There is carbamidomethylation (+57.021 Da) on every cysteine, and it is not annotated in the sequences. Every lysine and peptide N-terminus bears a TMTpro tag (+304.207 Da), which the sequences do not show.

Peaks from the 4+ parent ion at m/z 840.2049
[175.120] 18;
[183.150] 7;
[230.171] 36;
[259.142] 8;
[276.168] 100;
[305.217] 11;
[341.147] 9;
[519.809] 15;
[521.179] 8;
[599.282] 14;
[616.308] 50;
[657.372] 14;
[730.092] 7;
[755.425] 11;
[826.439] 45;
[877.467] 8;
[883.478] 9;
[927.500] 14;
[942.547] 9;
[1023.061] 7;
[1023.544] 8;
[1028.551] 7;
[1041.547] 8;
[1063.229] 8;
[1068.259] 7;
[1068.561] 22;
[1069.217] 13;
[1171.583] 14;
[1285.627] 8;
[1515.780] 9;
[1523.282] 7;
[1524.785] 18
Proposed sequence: GKEDSSTPVMKDENTPIPQDTR [high]
Calculated monoisotopic mass: 3356.7704 Da
Precursor mass error: +6.0 ppm
Matched intensity: 66%
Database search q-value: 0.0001
Protein match: DIS3-like exonuclease 2 (Dis3l2, Q8CI75)
Measured neutral mass: 3356.790 Da
Order taken from the database: G1-D4, S5-T7, P8-V9, M10-K11, P16-I17, P18-D20
Interpreted peaks: 175.120 (y1) | 259.142 (y2-NH3) | 276.168 (y2) | 305.217 (cleaved tag) | 341.147 (int. PQD) | 519.809 (b4²⁺) | 599.282 (y5-NH3) | 616.308 (y5) | 657.372 (b7²⁺) | 730.092 (b12³⁺) | 755.425 (b9²⁺) | 826.439 (y7) | 927.500 (y8) | 1023.061 (y15²⁺) | 1023.544 (y9-H2O) | 1041.547 (y9) | 1285.627 (y11)

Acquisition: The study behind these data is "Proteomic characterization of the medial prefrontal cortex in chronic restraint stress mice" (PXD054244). Material from Mus musculus was analysed. Conditions of this sample: material: medial prefrontal cortex. The peptides result from digestion with trypsin. Spectra were acquired on Orbitrap Fusion Lumos.